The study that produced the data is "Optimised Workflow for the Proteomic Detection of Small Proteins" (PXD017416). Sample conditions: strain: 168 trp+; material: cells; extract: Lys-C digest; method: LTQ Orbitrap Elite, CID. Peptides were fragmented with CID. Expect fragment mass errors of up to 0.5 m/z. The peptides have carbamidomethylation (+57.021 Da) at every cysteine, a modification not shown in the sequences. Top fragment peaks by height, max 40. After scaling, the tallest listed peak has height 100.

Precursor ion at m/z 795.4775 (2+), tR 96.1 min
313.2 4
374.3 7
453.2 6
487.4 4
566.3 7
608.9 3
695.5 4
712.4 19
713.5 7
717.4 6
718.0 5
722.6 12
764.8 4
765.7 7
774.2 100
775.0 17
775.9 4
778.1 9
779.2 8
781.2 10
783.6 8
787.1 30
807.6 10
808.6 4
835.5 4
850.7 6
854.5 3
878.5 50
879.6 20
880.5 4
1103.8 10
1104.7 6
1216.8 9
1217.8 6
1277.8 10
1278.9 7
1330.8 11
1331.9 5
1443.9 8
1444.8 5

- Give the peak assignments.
  y3 374.3
y4 487.4
y6 712.4
y7 783.6
y8 854.5
y13 1277.8
y14++ 717.4
b2 313.2
b5 566.3
b8 807.6
b9 878.5
b11 1103.8
b12 1216.8
b12++ 608.9
b13 1330.8
b14 1443.9
b14++ 722.6
y6-NH3 695.5
a9 850.7
y6 13C 713.5
b8 13C 808.6
b9 13C 879.6
b11 13C 1104.7
b12 13C 1217.8
y13 13C 1278.9
b13 13C 1331.9
b14 13C 1444.8

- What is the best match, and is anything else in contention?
  [Carbamyl]-LRPGVGLAAPQINIK
P(correct): 0.85

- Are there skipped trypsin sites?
  No missed sites.